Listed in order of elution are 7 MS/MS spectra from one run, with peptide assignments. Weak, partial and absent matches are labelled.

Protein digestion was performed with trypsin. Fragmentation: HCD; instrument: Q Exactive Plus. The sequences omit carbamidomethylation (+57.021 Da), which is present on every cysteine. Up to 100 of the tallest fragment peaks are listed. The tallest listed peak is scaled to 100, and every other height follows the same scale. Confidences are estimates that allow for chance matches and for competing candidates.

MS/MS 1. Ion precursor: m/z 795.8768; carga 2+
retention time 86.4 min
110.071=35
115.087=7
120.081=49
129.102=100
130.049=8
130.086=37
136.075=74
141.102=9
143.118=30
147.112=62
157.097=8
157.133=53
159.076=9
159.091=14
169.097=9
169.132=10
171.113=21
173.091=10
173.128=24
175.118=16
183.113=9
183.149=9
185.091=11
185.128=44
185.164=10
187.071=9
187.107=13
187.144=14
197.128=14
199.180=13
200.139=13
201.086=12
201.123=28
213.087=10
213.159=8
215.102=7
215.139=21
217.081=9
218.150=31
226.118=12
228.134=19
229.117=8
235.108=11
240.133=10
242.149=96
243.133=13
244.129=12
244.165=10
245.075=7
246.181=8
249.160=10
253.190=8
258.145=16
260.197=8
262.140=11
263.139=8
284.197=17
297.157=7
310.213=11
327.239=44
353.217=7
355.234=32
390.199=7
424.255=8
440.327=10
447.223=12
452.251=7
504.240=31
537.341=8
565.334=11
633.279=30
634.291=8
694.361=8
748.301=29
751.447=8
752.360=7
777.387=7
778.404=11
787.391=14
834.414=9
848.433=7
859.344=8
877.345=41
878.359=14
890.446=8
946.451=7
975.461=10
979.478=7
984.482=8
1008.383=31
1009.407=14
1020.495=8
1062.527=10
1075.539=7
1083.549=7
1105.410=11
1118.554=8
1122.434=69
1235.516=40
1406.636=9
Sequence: ALGLLNMEDEGGGDAK selected as M+1
ID confidence: almost certain
Alternatives: -
Elemental formula: C65H108N18O26S
Intensity explained: 49%
Bond coverage: 13 of 15
Marked peaks:
m/z 129.102: y1-H2O+
m/z 130.086: y1-NH3+
m/z 147.112: y1+
m/z 157.133: a2+
m/z 185.128: b2+
m/z 200.139: y2-H2O+
m/z 201.123: y2-NH3+
m/z 218.150: y2+
m/z 242.149: b3+
m/z 284.197: int. LGL
m/z 327.239: a4+
m/z 355.234: b4+
m/z 390.199: y4+
m/z 447.223: y5+
m/z 504.240: y6+
m/z 565.334: b6-NH3+
m/z 633.279: y7+
m/z 748.301: y8+
m/z 859.344: y9-H2O+
m/z 877.345: y9+
m/z 1008.383: y10+
m/z 1105.410: y11-NH3+
m/z 1122.434: y11+
m/z 1235.516: y12+

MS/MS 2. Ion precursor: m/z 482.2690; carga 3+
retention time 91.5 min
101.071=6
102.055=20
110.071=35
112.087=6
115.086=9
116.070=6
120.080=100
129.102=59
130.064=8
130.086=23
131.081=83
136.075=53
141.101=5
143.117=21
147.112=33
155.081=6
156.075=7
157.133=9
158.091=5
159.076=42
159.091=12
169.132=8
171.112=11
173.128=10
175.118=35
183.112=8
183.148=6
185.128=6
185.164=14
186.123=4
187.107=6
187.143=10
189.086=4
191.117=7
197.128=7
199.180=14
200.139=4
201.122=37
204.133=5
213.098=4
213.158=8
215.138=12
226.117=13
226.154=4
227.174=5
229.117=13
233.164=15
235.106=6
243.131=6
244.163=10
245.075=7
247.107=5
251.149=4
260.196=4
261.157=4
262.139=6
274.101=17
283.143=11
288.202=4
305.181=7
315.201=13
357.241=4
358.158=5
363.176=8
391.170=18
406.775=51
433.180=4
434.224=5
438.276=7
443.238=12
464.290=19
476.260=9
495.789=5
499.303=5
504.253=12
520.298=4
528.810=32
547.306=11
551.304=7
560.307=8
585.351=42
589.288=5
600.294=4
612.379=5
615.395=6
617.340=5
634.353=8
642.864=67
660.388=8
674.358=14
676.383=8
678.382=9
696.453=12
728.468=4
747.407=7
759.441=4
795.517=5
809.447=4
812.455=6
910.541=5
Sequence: SADLEDVGLRVLR selected as M+2
ID confidence: highly likely
Alternatives: -
Elemental formula: C61H107N19O21
Intensity explained: 35%
Bond coverage: 9 of 12
Marked peaks:
m/z 102.055: E immonium
m/z 112.087: R-NH3 immonium
m/z 131.081: a2+
m/z 158.091: y1-NH3+
m/z 159.076: b2+
m/z 175.118: y1+
m/z 274.101: b3+
m/z 288.202: y2+
m/z 357.241: y6++
m/z 358.158: int. DLE
m/z 406.775: y7++
m/z 464.290: y8++
m/z 520.298: y9-NH3++
m/z 528.810: y9++
m/z 585.351: y10++
m/z 634.353: y11-NH3++
m/z 642.864: y11++
m/z 678.382: y12++
m/z 696.453: y6-NH3+
m/z 795.517: y7-NH3+
m/z 910.541: y8-NH3+

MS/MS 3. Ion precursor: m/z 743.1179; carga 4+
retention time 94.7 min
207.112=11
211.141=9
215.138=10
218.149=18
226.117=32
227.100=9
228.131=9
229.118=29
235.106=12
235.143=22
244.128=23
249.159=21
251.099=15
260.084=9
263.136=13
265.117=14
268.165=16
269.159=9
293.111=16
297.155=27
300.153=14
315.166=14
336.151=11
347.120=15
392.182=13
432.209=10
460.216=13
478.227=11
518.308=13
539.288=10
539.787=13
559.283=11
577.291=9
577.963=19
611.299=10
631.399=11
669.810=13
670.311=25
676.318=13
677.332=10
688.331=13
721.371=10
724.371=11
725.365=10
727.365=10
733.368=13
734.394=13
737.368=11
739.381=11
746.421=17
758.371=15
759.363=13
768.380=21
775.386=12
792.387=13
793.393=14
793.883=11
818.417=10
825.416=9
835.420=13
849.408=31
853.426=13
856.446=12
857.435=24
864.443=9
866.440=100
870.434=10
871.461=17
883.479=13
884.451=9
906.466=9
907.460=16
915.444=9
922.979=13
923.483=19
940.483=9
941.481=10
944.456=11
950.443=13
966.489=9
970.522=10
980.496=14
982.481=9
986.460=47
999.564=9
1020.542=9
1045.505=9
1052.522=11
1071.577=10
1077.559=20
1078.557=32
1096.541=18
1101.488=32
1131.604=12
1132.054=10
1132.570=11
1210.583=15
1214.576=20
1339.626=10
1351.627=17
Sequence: AATAYVEASGSDIPVALHLDHGPNYAEAK selected as M+2
ID confidence: almost certain
Alternatives: -
Elemental formula: C131H199N35O44
Intensity explained: 47%
Bond coverage: 17 of 28
Marked peaks:
m/z 218.149: y2+
m/z 226.117: b3-H2O+
m/z 244.128: b3+
m/z 260.084: int. GSD
m/z 268.165: int. PVA
m/z 297.155: b4-H2O+
m/z 300.153: int. VEA
m/z 315.166: b4+
m/z 336.151: int. TAY
m/z 347.120: int. SGSD
m/z 392.182: int. YVE
m/z 460.216: b5-H2O+
m/z 478.227: b5+
m/z 518.308: int. PVALH
m/z 559.283: b6-H2O+
m/z 577.291: b6+
m/z 577.963: y16+++
m/z 676.318: y12++
m/z 688.331: b7-H2O+
m/z 758.371: b23+++
m/z 759.363: b8-H2O+
m/z 768.380: y14++
m/z 792.387: y7+
m/z 793.393: y7+ iso1
m/z 849.408: y8+
m/z 857.435: y16-H2O++
m/z 866.440: y16++
m/z 922.979: y17++
m/z 923.483: y17++ iso1
m/z 980.496: y18++
m/z 982.481: b20-H2O++
m/z 986.460: y9+
m/z 1052.522: y20++
m/z 1101.488: y10+
m/z 1214.576: y11+
m/z 1351.627: y12+

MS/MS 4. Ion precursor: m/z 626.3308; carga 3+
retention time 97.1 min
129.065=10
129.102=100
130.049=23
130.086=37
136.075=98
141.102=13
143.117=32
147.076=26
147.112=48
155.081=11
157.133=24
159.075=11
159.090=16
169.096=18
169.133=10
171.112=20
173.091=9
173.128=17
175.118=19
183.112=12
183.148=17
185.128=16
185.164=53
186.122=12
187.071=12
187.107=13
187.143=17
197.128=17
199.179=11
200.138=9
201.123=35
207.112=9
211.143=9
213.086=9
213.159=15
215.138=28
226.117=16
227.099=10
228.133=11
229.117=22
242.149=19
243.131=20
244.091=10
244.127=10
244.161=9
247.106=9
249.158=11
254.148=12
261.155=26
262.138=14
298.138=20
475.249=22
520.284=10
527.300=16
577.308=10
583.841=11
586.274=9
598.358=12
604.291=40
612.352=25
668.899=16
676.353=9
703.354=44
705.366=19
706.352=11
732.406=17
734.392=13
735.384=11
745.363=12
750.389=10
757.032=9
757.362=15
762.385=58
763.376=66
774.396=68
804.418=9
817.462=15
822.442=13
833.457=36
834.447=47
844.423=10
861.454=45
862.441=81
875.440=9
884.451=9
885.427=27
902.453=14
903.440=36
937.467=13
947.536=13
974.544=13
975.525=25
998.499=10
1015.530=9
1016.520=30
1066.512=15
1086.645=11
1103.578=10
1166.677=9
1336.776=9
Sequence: SRYLGQGVLQ[Deamidated]AVENVN[Deamidated]K
ID confidence: about even
Alternatives: SRYLGQGVLQ[Deamidated]AVEN[Deamidated]VNK (less likely)
Positional isomers that this scan does not fully resolve.
Marked peaks, assuming the first:
m/z 129.102: y1-H2O+
m/z 130.086: y1-NH3+
m/z 136.075: Y immonium
m/z 147.112: y1+
m/z 244.127: y2-H2O+
m/z 262.138: y2+
m/z 475.249: y4+
m/z 520.284: b4+
m/z 577.308: b5+
m/z 604.291: y5+
m/z 703.354: y6+
m/z 705.366: b6+
m/z 734.392: a7+
m/z 745.363: b7-NH3+
m/z 757.362: y7-NH3+
m/z 762.385: b7+
m/z 774.396: y7+
m/z 833.457: a8+
m/z 844.423: b8-NH3+
m/z 861.454: b8+
m/z 885.427: y8-H2O+
m/z 903.440: y8+
m/z 974.544: b9+
m/z 1016.520: y9+
m/z 1103.578: b10+

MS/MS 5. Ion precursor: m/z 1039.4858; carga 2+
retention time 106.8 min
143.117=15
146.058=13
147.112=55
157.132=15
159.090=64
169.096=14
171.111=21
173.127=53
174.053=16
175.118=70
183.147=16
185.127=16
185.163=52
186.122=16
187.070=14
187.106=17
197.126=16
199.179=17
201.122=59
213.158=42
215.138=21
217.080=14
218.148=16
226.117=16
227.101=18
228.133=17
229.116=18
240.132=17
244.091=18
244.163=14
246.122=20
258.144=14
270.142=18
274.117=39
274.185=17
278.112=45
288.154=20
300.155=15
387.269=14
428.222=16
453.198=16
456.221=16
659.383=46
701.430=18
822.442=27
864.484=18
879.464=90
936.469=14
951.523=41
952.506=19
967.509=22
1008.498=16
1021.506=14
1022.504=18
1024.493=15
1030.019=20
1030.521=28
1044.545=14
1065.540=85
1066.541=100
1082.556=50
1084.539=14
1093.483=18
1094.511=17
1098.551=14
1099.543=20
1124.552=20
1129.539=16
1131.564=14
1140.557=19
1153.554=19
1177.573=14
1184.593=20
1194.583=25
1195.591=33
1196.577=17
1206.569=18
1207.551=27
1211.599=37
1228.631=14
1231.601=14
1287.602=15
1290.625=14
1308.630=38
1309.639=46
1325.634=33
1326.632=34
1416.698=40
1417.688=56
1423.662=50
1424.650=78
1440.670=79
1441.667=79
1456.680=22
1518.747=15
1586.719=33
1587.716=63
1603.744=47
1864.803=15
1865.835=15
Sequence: TVSWYDNEMSYTAQLIR selected as M+1
ID confidence: almost certain
Alternatives: -
Elemental formula: C92H137N23O30S
Intensity explained: 43%
Bond coverage: 11 of 16
Marked peaks:
m/z 159.090: W immonium
m/z 173.127: a2+
m/z 175.118: y1+
m/z 201.122: b2+
m/z 270.142: b3-H2O+
m/z 288.154: b3+
m/z 456.221: b4-H2O+
m/z 701.430: y6+
m/z 864.484: y7+
m/z 951.523: y8+
m/z 1065.540: y9-NH3+
m/z 1066.541: y9-NH3+ iso1
m/z 1082.556: y9+
m/z 1194.583: y10-NH3+
m/z 1195.591: y10-NH3+ iso1
m/z 1211.599: y10+
m/z 1308.630: y11-NH3+
m/z 1309.639: y11-NH3+ iso1
m/z 1325.634: y11+
m/z 1326.632: y11+ iso1
m/z 1423.662: y12-NH3+
m/z 1440.670: y12+
m/z 1441.667: y12+ iso1
m/z 1586.719: y13-NH3+
m/z 1587.716: y13-NH3+ iso1
m/z 1603.744: y13+

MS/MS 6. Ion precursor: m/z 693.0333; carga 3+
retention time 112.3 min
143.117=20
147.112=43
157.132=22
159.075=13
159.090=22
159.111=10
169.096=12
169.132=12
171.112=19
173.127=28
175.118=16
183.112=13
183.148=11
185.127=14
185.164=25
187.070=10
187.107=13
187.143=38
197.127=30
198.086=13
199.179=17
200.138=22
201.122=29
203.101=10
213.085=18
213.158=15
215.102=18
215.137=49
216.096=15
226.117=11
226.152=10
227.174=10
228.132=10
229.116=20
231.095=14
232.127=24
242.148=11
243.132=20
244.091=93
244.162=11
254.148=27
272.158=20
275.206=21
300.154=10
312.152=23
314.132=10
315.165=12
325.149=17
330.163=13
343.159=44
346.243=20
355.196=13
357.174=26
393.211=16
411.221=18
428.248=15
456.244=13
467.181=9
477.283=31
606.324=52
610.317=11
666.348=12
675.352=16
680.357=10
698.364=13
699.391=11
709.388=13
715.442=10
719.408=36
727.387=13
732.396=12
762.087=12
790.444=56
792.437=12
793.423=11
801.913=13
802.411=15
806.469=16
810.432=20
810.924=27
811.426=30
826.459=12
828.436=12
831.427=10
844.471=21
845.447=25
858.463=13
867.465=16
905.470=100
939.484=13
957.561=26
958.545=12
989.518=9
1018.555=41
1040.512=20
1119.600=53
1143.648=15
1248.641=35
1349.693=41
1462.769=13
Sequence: VN[Deamidated]QIGTLTETLDAIEMAKK selected as M+1
ID confidence: highly likely
Alternatives: -
Elemental formula: C89H154N22O32S
Intensity explained: 71%
Bond coverage: 16 of 18
Marked peaks:
m/z 143.117: int. IG-CO
m/z 147.112: y1+
m/z 157.132: int. AI-CO
m/z 159.075: int. GT
m/z 171.112: int. IG
m/z 185.127: int. AI
m/z 187.070: int. DA
m/z 187.107: a2+
m/z 187.143: int. TL-CO
m/z 197.127: int. TL-H2O
m/z 200.138: int. AK
m/z 201.122: int. LD-CO
m/z 203.101: int. TE-CO
m/z 213.085: int. TE-H2O
m/z 215.102: b2+
m/z 215.137: int. TL
m/z 216.096: int. N[Deamidated]Q-CO
m/z 229.116: int. LD
m/z 231.095: int. TE
m/z 242.148: int. QI
m/z 243.132: int. IE
m/z 244.091: int. N[Deamidated]Q
m/z 254.148: int. IGT-H2O
m/z 272.158: int. IGT
m/z 275.206: y2+
m/z 300.154: int. LDA
m/z 312.152: int. TLD-H2O
m/z 315.165: a3+
m/z 325.149: b3-H2O+
m/z 330.163: int. TLD
m/z 343.159: b3+
m/z 346.243: y3+
m/z 357.174: int. N[Deamidated]QI
m/z 428.248: a4+
m/z 456.244: b4+
m/z 477.283: y4+
m/z 606.324: y5+
m/z 666.348: y12-H2O++
m/z 675.352: y12++
m/z 709.388: b7-H2O+
m/z 719.408: y6+
m/z 727.387: b7+
m/z 790.444: y7+
m/z 801.913: y15-H2O++
m/z 802.411: y15-NH3++
m/z 810.432: b8-H2O+
m/z 810.924: y15++
m/z 811.426: y15++ iso1
m/z 828.436: b8+
m/z 858.463: y16-H2O++
m/z 867.465: y16++
m/z 905.470: y8+
m/z 1018.555: y9+
m/z 1040.512: b10-H2O+
m/z 1119.600: y10+
m/z 1248.641: y11+
m/z 1349.693: y12+
m/z 1462.769: y13+

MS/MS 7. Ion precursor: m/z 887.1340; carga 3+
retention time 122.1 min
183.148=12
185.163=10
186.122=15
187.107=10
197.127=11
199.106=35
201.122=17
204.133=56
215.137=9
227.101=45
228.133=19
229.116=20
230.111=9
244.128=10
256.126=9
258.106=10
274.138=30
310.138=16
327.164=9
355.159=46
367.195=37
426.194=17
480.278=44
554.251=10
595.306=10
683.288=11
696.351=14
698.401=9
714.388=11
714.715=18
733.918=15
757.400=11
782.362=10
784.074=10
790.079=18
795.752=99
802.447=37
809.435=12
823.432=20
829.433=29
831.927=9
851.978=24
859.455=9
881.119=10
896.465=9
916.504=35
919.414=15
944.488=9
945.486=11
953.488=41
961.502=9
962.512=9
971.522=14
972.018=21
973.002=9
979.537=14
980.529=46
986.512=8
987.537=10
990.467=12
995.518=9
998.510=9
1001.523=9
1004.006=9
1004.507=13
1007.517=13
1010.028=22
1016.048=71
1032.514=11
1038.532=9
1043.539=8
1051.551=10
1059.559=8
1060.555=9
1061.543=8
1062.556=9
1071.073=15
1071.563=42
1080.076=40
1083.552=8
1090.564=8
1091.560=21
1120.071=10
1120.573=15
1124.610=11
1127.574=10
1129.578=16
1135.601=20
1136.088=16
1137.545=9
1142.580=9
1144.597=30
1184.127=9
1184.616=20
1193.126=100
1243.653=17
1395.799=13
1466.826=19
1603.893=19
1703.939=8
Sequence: TATPEQAQEVHAFIRGLLTDLYGK selected as M+1
ID confidence: almost certain
Alternatives: -
Elemental formula: C119H188N32O37
Intensity explained: 67%
Bond coverage: 18 of 23
Marked peaks:
m/z 186.122: y2-H2O+
m/z 187.107: y2-NH3+
m/z 197.127: int. LT-H2O
m/z 199.106: int. TP
m/z 201.122: int. EV-CO
m/z 204.133: y2+
m/z 215.137: int. LT
m/z 227.101: int. PE
m/z 229.116: int. EV
m/z 230.111: int. EQ-CO
m/z 256.126: b3-H2O+
m/z 258.106: int. EQ
m/z 274.138: b3+
m/z 355.159: int. PEQ
m/z 367.195: y3+
m/z 426.194: int. PEQA
m/z 480.278: y4+
m/z 554.251: int. PEQAQ
m/z 595.306: y5+
m/z 696.351: y6+
m/z 698.401: y12++
m/z 733.918: y13++
m/z 795.752: y21+++
m/z 802.447: y14++
m/z 809.435: y7+
m/z 829.433: y22+++
m/z 851.978: y15++
m/z 881.119: p-NH3+++
m/z 916.504: y16++
m/z 962.512: y9-NH3+
m/z 971.522: y17-H2O++
m/z 972.018: y17-NH3++
m/z 979.537: y9+
m/z 980.529: y17++
m/z 1016.048: y18++
m/z 1071.073: y19-H2O++
m/z 1071.563: y19-NH3++
m/z 1080.076: y19++
m/z 1135.601: y20-H2O++
m/z 1136.088: y20-NH3++
m/z 1144.597: y20++
m/z 1184.127: y21-H2O++
m/z 1184.616: y21-NH3++
m/z 1193.126: y21++
m/z 1243.653: y22++
m/z 1395.799: y12+
m/z 1466.826: y13+
m/z 1603.893: y14+